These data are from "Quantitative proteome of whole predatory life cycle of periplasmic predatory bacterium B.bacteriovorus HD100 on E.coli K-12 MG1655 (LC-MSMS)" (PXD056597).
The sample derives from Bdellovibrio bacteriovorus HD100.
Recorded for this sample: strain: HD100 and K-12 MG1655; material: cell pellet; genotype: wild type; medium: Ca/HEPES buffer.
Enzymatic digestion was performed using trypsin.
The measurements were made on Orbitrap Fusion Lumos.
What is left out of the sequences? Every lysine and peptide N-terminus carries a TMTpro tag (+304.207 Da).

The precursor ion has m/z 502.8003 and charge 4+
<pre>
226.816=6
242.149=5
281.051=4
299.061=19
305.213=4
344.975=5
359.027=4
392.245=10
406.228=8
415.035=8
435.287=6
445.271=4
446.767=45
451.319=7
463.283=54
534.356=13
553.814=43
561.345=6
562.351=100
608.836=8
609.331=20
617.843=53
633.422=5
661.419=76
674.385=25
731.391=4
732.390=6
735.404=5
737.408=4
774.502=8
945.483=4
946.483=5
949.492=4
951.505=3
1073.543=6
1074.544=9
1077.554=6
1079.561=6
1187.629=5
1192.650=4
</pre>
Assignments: y1+ at 451.319; y5++ at 446.767; y7++ at 553.814; y8++ at 617.843; y9++ at 674.385; b1+ at 392.245; b2+ at 463.283; b3+ at 562.351; b4+ at 661.419; b5+ at 774.502; y8-H2O++ at 608.836; y8-NH3++ at 609.331; b2-H2O+ at 445.271; a2+ at 435.287; a3+ at 534.356; a4+ at 633.422; internal IQ at 242.149; whole tag at 305.213
Ranking: {"SAVVIQVDGNNRK": "99%"}
Modifications: only the fixed ones
Theoretical neutral mass: 2007.1722 Da
Protein: Branched-chain amino acid ABC transporter, amino acid-binding protein (Bd3385, Q6MHZ9)
Protein positions: 354-366
Order not fixed by the main ion series: V7-D8, G9-R12